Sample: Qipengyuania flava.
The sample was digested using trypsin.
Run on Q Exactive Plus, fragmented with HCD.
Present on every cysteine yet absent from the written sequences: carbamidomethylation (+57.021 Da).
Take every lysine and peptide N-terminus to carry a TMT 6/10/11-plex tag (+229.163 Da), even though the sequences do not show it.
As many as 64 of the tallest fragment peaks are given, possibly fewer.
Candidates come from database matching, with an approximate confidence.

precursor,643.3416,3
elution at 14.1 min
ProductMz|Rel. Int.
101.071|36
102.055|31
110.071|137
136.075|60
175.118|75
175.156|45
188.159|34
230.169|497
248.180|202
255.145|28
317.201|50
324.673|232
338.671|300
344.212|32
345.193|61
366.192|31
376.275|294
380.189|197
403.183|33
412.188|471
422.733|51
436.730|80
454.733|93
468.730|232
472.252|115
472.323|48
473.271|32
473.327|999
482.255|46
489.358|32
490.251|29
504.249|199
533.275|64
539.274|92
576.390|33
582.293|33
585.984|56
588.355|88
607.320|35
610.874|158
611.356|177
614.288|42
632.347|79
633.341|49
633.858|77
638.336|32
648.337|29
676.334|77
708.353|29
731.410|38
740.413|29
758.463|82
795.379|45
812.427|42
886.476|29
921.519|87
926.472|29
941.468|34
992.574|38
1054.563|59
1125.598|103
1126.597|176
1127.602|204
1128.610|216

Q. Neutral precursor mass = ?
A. M = (m/z − 1.00728) × 3 = 1927.003 Da.

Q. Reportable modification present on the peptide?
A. Yep: oxidation on M5.

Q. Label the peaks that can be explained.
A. y1 +K 376.28, y2 +P 473.33, y3 +D 588.36, y5 +GI 758.46, y6 +Y 921.52, b1 +D 345.19, b2 +H 482.26, b3 +G 539.27, b4 +H 676.33, b4 2+ 338.67, b5 2+ +M(ox) 412.19, b6 2+ +L 468.73, b7 2+ +A 504.25, b9 2+ +YG 614.29, b5-H2O 2+ 403.18, a1 317.20, a4 648.34, immonium H 110.07, immonium Y 136.08, tag ion 230.17

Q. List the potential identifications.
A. DHGHM(ox)LAYGIDPK [0.99]

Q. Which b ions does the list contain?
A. b1, b2, b3, b4, b5, b6, b7 and b9.